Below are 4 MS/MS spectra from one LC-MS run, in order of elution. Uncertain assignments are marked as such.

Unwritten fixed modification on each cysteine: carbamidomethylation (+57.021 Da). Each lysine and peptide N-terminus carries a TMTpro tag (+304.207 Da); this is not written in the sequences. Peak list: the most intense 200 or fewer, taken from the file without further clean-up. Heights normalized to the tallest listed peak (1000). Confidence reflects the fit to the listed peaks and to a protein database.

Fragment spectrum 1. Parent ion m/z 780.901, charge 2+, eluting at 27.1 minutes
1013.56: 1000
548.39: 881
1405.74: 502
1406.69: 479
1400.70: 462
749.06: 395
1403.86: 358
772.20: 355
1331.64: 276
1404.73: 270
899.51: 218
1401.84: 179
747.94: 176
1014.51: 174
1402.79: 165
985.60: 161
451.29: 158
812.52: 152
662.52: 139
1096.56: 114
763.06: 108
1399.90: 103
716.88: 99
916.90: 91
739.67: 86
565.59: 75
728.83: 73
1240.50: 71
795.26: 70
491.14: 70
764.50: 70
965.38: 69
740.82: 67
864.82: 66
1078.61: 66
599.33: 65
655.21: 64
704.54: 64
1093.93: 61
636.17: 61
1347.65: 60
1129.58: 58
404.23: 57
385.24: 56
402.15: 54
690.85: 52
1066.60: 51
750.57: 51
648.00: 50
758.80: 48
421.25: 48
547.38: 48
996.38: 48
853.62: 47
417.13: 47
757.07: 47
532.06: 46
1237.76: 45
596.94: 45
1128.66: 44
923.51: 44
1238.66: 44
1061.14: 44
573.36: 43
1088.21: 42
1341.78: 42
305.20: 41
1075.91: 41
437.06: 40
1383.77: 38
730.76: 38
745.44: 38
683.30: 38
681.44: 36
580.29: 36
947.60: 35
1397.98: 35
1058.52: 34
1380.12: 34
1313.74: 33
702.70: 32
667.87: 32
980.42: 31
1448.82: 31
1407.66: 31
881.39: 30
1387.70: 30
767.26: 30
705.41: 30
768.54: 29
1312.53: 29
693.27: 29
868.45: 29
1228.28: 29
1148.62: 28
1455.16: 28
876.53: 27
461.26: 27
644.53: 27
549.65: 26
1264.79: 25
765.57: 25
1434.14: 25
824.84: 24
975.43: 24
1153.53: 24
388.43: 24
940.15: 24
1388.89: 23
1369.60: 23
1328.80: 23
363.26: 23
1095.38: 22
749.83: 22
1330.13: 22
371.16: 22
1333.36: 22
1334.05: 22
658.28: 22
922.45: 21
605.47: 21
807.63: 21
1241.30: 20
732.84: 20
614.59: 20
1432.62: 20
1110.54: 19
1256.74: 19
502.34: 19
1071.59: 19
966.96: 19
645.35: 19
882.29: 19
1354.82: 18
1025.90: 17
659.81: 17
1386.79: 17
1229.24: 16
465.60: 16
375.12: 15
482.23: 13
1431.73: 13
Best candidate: CW(diox)ESNPK, probability 0.90
Monoisotopic mass: 1559.7899 Da
Bond coverage: 6 of 6
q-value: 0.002
Protein: Beta-hexosaminidase subunit beta (HEXB, P07686)
Protein's organism: Homo sapiens
Ion assignments:
mz,ion
1013.56,b5
548.39,y2
772.20,precursor-H2O++
899.51,b4
1014.51,b5 iso1
451.29,y1
812.52,b3
662.52,y3
1096.56,y6
1078.61,y6-H2O
683.30,b2
881.39,b4-H2O
1110.54,b6
882.29,b4-H2O iso1

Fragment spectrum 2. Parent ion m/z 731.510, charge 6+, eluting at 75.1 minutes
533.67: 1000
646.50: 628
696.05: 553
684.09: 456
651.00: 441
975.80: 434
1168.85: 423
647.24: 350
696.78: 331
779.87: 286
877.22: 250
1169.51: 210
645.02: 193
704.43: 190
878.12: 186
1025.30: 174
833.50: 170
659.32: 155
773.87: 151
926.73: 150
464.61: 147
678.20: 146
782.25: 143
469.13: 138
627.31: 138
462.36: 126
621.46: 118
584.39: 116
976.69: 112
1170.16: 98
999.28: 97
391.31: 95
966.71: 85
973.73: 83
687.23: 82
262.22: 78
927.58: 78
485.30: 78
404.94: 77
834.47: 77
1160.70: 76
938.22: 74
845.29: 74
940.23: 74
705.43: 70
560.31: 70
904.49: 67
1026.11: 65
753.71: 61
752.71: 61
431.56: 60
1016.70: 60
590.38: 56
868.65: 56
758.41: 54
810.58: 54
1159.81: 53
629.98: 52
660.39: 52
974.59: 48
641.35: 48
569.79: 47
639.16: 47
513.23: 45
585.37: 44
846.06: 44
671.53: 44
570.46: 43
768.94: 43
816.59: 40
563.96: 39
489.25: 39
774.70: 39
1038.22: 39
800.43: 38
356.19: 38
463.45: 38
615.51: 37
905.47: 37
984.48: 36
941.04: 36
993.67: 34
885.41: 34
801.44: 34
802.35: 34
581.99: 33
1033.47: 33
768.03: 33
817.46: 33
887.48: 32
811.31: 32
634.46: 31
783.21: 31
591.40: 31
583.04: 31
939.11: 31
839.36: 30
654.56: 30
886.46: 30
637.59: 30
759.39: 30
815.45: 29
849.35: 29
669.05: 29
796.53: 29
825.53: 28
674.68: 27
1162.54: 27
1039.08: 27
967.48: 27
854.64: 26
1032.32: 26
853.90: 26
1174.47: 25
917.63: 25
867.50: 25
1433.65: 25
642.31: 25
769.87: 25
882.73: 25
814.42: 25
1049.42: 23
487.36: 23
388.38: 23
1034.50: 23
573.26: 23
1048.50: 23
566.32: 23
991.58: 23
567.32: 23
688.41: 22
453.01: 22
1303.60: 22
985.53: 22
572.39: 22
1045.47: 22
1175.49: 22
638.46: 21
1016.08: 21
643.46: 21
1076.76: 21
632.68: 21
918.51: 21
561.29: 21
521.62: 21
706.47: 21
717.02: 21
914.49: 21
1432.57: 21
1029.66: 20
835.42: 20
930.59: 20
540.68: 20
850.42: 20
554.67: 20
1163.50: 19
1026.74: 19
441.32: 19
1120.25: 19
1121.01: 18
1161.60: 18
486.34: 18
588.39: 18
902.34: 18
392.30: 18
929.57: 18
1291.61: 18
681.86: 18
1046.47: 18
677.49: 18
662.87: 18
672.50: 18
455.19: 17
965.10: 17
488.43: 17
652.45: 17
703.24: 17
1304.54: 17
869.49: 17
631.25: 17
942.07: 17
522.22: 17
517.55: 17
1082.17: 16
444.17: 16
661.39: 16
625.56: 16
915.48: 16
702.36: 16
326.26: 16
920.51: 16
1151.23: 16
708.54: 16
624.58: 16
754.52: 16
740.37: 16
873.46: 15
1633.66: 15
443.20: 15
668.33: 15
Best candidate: AKQEPEVN(deam)GGSGDAVPSGNEVSENMEEEAENQAESR, probability 0.65; alternatively AKQ(deam)EPEVNGGSGDAVPSGNEVSENMEEEAENQAESR, probability 0.10
Ion assignments, assuming the first:
mz,ion
533.67,b4++
646.50,b6++ or y11++
696.05,b7++
975.80,b14++
1168.85,y21++
877.22,y15++
704.43,y6
1025.30,b15++
833.50,y7 or y14++
926.73,y16++
782.25,b9++
469.13,b3++
462.36,y4
391.31,y3
966.71,b14-H2O++
687.23,y6-NH3 or b7-H2O++
262.22,y2
705.43,y6 iso1
904.49,y8
590.38,y5
463.45,y4 iso1
905.47,y8 iso1
1033.47,y9
1034.50,y9 iso1
392.30,y3 iso1

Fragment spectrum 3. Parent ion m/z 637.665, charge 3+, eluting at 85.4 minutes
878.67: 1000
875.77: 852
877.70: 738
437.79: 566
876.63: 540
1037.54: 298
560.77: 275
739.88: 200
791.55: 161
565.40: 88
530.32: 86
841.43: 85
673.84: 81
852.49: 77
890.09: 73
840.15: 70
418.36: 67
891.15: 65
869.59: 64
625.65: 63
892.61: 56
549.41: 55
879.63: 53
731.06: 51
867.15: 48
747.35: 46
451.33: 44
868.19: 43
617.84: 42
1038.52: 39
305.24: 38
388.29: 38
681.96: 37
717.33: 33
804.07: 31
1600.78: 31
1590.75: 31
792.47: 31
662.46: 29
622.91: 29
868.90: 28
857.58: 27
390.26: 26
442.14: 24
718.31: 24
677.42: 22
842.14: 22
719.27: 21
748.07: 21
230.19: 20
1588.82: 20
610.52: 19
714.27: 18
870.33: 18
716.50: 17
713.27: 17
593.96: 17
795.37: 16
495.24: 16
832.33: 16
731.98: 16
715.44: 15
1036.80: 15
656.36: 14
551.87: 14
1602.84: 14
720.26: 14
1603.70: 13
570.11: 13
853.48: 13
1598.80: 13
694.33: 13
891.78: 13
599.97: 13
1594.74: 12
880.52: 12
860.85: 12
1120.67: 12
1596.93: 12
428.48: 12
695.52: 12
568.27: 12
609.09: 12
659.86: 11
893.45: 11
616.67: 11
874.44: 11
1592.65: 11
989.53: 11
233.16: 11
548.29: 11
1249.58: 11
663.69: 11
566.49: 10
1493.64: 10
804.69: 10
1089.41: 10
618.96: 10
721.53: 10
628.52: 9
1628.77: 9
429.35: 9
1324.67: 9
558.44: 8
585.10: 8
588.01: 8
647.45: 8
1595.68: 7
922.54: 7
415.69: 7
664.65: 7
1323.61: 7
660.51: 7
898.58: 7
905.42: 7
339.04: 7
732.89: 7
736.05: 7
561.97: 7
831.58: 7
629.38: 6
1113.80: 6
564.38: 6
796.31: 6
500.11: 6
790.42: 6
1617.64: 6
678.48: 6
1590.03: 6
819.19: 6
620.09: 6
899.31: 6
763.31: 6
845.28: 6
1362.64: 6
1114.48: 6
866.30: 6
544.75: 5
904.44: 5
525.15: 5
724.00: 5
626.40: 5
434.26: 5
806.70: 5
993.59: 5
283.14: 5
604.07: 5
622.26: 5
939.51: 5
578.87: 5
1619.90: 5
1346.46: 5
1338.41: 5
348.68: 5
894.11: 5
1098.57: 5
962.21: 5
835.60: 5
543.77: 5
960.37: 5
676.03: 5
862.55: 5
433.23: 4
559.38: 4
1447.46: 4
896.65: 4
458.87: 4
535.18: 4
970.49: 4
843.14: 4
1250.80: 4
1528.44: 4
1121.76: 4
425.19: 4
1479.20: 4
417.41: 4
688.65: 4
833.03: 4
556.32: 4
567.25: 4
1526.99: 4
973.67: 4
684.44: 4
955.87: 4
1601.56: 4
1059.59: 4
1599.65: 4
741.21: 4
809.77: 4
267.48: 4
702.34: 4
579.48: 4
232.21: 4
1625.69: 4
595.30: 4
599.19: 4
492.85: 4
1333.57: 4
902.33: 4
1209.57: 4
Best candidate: unidentified

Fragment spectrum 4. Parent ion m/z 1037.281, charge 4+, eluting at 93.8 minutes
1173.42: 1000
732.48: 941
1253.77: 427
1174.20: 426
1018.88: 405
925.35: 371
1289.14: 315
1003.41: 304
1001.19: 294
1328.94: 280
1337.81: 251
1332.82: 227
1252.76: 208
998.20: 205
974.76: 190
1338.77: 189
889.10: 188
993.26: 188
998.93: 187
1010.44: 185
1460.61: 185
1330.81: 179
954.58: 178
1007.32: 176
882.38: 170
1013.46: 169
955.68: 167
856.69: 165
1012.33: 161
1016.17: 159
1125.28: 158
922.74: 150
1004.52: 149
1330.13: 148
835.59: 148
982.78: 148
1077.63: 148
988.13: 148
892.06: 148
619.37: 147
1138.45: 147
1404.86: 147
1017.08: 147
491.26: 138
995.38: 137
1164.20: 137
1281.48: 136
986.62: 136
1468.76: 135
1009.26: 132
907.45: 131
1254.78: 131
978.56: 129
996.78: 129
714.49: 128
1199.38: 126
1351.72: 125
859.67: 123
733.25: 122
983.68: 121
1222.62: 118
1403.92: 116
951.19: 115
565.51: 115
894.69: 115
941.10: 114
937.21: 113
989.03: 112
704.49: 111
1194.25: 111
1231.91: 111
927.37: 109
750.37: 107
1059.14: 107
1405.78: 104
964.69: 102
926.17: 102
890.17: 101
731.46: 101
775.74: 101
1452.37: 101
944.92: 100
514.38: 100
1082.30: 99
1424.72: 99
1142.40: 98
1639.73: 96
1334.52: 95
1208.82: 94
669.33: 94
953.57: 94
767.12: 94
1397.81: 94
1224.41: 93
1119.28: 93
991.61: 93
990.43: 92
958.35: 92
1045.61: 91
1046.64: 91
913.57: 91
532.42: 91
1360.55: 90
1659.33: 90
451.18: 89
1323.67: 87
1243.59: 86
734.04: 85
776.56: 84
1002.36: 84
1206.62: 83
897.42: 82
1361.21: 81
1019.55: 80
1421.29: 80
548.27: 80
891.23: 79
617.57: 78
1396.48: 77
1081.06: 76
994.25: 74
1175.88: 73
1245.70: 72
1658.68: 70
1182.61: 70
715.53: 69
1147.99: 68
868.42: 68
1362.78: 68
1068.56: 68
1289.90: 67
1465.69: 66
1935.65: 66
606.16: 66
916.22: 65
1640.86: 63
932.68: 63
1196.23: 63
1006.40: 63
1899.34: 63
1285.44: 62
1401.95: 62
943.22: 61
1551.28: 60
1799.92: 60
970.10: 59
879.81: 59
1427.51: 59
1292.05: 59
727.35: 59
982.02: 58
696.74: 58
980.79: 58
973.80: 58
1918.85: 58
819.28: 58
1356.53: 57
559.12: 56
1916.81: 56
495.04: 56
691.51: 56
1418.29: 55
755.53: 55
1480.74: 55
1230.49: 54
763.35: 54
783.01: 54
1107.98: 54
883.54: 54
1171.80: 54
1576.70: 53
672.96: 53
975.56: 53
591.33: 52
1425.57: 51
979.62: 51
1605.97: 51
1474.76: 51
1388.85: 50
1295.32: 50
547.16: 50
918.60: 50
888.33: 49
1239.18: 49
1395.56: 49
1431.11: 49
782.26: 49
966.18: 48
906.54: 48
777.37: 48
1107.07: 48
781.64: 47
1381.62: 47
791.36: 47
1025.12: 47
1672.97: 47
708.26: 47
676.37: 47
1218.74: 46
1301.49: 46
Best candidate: LNSLPSEYESGSACPAQTVHYRPINLSSSENK as its M+2 isotope, probability 0.85; alternatively LNSLPSEYESGSACPAQTVHYRPIN(deam)LSSSENK as its M+1 isotope, probability 0.10
Monoisotopic mass: 4143.0828 Da
Bond coverage: 17 of 31
Protein: Pleckstrin homology domain-containing family A member 5 (PLEKHA5, Q9HAU0)
Protein's organism: Homo sapiens
Ion assignments, assuming the first:
mz,ion
1173.42,y18++
732.48,b4
925.35,y13++
1289.14,y20++
1337.81,b9
1338.77,b9 iso1
856.69,y12++
619.37,b3
1468.76,y24++
714.49,b4-H2O
565.51,y2
514.38,b2-H2O
1424.72,b10
1639.73,b13
1045.61,b7
532.42,b2
451.18,y1
1182.61,y8
868.42,y5
1068.56,y7
1640.86,b13 iso1
1799.92,b14
591.33,a3
1425.57,b10 iso1
676.37,y3-H2O

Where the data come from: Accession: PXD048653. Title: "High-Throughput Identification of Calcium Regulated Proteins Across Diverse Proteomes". Organism of origin: Homo sapiens. Sample conditions: strain: HEK293T; material: cell lysate, soluble fraction after heating; treatment: thermal gradient 42-62 °C (PISA); fraction: 3. The digestion used trypsin. Instrument used: Orbitrap Eclipse. Fragmentation used: CID. Fragments were measured at unit resolution, so match them within 0.5 m/z.